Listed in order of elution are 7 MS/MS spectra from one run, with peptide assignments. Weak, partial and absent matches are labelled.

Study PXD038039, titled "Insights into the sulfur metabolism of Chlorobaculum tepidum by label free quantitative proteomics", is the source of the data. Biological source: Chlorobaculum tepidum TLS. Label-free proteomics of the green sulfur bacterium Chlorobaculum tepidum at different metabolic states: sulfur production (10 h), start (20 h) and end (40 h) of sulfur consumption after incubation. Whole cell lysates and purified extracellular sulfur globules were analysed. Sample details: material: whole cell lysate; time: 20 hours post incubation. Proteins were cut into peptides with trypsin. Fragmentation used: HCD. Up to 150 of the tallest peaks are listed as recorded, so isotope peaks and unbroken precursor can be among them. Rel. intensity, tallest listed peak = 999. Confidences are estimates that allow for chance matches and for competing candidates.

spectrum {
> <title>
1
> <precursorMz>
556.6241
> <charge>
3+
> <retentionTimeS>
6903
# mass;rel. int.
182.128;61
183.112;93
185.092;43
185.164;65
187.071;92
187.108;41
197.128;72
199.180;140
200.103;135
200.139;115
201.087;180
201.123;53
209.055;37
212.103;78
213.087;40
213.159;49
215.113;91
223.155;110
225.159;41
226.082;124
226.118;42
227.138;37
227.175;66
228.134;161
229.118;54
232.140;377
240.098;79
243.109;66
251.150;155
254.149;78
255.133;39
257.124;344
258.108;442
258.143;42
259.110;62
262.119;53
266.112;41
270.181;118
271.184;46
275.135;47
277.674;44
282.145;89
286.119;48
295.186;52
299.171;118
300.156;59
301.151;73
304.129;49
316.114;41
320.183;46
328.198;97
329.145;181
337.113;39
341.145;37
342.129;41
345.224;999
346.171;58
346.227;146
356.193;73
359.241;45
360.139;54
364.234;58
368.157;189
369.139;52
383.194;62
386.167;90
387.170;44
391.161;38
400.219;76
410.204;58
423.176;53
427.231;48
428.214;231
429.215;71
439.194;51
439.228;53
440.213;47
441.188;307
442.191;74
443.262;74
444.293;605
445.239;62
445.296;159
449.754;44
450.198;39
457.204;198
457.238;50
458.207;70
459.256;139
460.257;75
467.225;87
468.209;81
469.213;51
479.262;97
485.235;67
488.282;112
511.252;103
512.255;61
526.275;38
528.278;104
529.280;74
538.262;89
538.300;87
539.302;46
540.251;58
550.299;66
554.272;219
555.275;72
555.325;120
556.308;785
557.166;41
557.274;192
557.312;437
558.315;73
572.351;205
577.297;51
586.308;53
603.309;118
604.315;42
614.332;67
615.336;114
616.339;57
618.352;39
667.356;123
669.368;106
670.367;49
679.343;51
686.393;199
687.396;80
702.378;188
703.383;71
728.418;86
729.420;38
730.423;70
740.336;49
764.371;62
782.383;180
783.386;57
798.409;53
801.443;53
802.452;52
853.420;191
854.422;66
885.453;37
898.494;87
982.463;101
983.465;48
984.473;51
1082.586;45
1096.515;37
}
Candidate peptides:
1) TW[Oxidation]HIIDAENQVLGR: 0.75
Peak assignments: 232.14 is y2; 345.22 is y3; 444.29 is y4; 572.35 is y5; 686.39 is y6; 614.33 is y11++; 304.13 is b2; 441.19 is b3; 554.27 is b4; 667.36 is b5; 782.38 is b6; 853.42 is b7; 982.46 is b8; 1096.52 is b9; 215.11 is y2-NH3; 328.20 is y3-NH3; 669.37 is y6-NH3; 798.41 is y7-NH3; 984.47 is y9-NH3; 286.12 is b2-H2O; 423.18 is b3-H2O; 764.37 is b6-H2O; 526.28 is a4; 270.18 is int. VLG; 300.16 is int. IDA; 316.11 is int. DAE; 364.23 is int. HII; 479.26 is int. HIID; 271.18 is int. VLG M+1; 346.23 is y3 M+1; 442.19 is b3 M+1; 445.30 is y4 M+1; 555.28 is b4 M+1; 670.37 is y6-NH3 M+1; 687.40 is y6 M+1; 783.39 is b6 M+1; 854.42 is b7 M+1; 983.47 is b8 M+1

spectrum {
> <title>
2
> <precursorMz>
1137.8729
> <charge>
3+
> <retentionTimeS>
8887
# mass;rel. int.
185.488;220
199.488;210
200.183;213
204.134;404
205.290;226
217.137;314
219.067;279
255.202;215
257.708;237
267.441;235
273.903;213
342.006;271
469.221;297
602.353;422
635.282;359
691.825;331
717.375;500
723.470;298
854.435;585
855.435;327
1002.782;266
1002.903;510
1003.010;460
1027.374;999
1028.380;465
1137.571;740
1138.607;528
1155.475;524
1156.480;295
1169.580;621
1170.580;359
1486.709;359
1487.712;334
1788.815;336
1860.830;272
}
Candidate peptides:
1) MIDHGENDDKIIAVAADDMSVSDIHDIGDLGK at M+2: 0.90
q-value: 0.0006
Peak assignments: 204.13 is y2; 602.35 is y6; 717.38 is y7; 854.44 is y8; 1169.58 is y11; 1486.71 is y14; 1027.37 is b9; 1155.48 is b10; 217.14 is a2; 855.44 is y8 M+1; 1028.38 is b9 M+1; 1156.48 is b10 M+1; 1170.58 is y11 M+1; 1487.71 is y14 M+1

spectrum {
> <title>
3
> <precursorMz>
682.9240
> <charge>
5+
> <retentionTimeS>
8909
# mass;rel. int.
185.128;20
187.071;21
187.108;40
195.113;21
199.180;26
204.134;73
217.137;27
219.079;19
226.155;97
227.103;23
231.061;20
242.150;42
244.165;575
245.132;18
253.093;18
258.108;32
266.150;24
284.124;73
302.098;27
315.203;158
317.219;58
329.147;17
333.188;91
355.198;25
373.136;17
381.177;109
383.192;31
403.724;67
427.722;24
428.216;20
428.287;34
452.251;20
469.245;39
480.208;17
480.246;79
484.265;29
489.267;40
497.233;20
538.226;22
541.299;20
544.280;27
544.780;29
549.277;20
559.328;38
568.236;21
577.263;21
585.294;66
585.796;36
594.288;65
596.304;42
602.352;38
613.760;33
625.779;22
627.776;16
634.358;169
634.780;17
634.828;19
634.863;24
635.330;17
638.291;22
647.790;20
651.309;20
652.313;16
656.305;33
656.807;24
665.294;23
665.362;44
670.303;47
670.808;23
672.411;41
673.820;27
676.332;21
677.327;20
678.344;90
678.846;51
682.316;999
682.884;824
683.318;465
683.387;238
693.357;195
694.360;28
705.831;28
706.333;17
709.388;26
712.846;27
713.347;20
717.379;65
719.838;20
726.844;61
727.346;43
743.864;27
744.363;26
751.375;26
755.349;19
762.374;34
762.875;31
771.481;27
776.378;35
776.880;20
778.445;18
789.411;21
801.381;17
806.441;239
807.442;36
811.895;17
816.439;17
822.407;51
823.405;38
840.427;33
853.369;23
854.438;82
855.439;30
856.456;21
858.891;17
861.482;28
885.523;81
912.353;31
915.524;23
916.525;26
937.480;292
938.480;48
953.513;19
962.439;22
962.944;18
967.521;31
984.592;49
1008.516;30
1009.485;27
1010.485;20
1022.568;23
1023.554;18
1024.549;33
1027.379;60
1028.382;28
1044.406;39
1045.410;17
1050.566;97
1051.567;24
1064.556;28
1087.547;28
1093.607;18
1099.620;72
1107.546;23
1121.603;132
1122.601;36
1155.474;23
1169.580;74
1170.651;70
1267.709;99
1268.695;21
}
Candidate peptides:
1) MIDHGENDDKIIAVAADDMSVSDIHDIGDLGK at M+1: 0.90
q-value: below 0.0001
Peak assignments: 204.13 is y2; 317.22 is y3; 489.27 is y5; 602.35 is y6; 717.38 is y7; 854.44 is y8; 427.72 is y8++; 967.52 is y9; 484.27 is y9++; 1169.58 is y11; 585.29 is y11++; 634.83 is y12++; 678.34 is y13++; 743.86 is y14++; 801.38 is y15++; 858.89 is y16++; 245.13 is b2; 912.35 is b8; 1027.38 is b9; 1155.47 is b10; 634.78 is b11++; 726.84 is b13++; 776.38 is b14++; 811.90 is b15++; 962.44 is b18++; 187.11 is y2-NH3; 625.78 is b11-H2O++; 217.14 is a2; 585.80 is y11++ M+1; 635.33 is y12++ M+1; 678.85 is y13++ M+1; 727.35 is b13++ M+1; 744.36 is y14++ M+1; 776.88 is b14++ M+1; 855.44 is y8 M+1; 962.94 is b18++ M+1; 1028.38 is b9 M+1

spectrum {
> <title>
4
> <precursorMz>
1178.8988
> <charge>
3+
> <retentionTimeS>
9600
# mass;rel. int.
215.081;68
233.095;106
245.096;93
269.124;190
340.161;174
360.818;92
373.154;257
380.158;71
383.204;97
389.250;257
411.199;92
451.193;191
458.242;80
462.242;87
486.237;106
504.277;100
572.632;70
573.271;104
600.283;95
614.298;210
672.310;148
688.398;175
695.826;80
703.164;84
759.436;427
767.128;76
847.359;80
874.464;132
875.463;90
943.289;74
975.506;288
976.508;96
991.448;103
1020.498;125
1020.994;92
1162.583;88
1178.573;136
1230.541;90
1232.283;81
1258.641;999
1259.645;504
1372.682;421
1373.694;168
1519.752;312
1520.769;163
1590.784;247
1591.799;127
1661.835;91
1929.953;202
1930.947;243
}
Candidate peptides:
1) MTGLSQSQASPM[Oxidation]QIQPGNAAFNPWTDAALDTIR at M+1: 0.85
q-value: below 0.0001
Peak assignments: 389.25 is y3; 504.28 is y4; 688.40 is y6; 759.44 is y7; 874.46 is y8; 975.51 is y9; 1258.64 is y11; 1372.68 is y12; 1519.75 is y13; 1590.78 is y14; 1661.84 is y15; 1929.95 is y18; 233.10 is b2; 991.45 is b10; 1020.50 is y19-H2O++; 215.08 is b2-H2O; 600.28 is b6-H2O; 245.10 is int. PM[Oxidation]; 269.12 is int. PGN; 340.16 is int. PGNA; 373.15 is int. PM[Oxidation]Q; 411.20 is int. PGNAA; 486.24 is int. PM[Oxidation]QI; 614.30 is int. PM[Oxidation]QIQ; 875.46 is y8 M+1; 976.51 is y9 M+1; 1020.99 is y19-H2O++ M+1; 1259.65 is y11 M+1; 1373.69 is y12 M+1; 1591.80 is y14 M+1; 1930.95 is y18 M+1

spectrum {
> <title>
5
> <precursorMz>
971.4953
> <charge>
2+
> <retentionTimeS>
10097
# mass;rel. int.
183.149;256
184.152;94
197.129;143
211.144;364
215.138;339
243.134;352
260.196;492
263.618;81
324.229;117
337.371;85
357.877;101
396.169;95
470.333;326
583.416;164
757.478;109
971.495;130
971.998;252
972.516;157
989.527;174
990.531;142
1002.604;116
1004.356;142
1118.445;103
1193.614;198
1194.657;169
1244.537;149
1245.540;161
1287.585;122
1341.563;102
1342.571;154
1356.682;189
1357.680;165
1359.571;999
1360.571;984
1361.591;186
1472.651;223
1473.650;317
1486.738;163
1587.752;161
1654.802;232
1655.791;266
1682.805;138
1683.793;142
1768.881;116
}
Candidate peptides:
1) ELLTEYGFPGDDIPIIK plus a sodium ion in place of a proton (+21.982 Da), site not determined: 0.90
Peak assignments: 260.20 is y2; 470.33 is y4; 583.42 is y5; 989.53 is y9; 1193.61 is y11; 1356.68 is y12; 243.13 is b2; 1244.54 is b11; 1359.57 is b12; 1472.65 is b13; 1341.56 is b12-H2O; 215.14 is a2; 971.50 is parent++; 183.15 is int. IP-CO; 211.14 is int. IP; 324.23 is int. IPI; 972.00 is parent++ M+1; 990.53 is y9 M+1; 1245.54 is b11 M+1; 1342.57 is b12-H2O M+1; 1357.68 is y12 M+1; 1360.57 is b12 M+1; 1473.65 is b13 M+1

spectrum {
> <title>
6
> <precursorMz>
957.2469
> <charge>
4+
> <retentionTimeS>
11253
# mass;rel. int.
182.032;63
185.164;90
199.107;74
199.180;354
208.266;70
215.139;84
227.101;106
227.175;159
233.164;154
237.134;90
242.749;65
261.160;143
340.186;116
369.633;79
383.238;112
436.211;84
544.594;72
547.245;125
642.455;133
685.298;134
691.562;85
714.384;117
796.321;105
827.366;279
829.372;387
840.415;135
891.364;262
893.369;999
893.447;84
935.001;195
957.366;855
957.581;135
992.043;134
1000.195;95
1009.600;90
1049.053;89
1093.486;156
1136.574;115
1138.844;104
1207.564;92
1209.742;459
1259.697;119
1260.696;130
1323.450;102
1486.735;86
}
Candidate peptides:
1) ILTM[Oxidation]DLHAPQIQGFFDIPFDHLYSSVVLIDHVK at M+1: 0.80
2) ILTM[Oxidation]DLHAPQIQ[Deamidated]GFFDIPFDHLYSSVVLIDHVK: 0.05
Either deamidation, or the instrument picked a heavier isotope.
Peak assignments for the first candidate: 383.24 is y3; 1009.60 is y9; 1259.70 is y11; 935.00 is y16++; 1049.05 is y18++; 227.18 is b2; 1136.57 is b10; 893.45 is b8-H2O; 199.18 is a2; 1260.70 is y11 M+1

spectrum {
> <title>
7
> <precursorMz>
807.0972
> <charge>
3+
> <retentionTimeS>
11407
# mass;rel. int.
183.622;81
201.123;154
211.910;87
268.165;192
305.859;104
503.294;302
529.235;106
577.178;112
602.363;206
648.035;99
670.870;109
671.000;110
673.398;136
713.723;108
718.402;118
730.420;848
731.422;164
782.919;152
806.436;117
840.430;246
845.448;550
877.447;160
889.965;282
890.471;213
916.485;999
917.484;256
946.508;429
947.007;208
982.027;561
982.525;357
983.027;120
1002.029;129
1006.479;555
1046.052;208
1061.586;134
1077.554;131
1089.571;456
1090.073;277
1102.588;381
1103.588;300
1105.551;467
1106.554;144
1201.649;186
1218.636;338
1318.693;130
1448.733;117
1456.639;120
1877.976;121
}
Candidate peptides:
1) GALSQALVDEVIVSVADGAVTVQR with a sodium ion in place of a proton (+21.982 Da); the site is not settled: 0.90
Peak assignments: 503.29 is y4; 602.36 is y5; 673.40 is y6; 730.42 is y7; 845.45 is y8; 916.49 is y9; 1102.59 is y11; 1201.65 is y12; 782.92 is y15++; 840.43 is y16++; 889.97 is y17++; 946.51 is y18++; 982.03 is y19++; 1046.05 is y20++; 1089.57 is y21++; 1006.48 is b10; 1105.55 is b11; 1218.64 is b12; 1077.55 is a11; 201.12 is int. LS; 731.42 is y7 M+1; 890.47 is y17++ M+1; 917.48 is y9 M+1; 947.01 is y18++ M+1; 982.53 is y19++ M+1; 983.03 is y19++ M+2; 1090.07 is y21++ M+1; 1103.59 is y11 M+1; 1106.55 is b11 M+1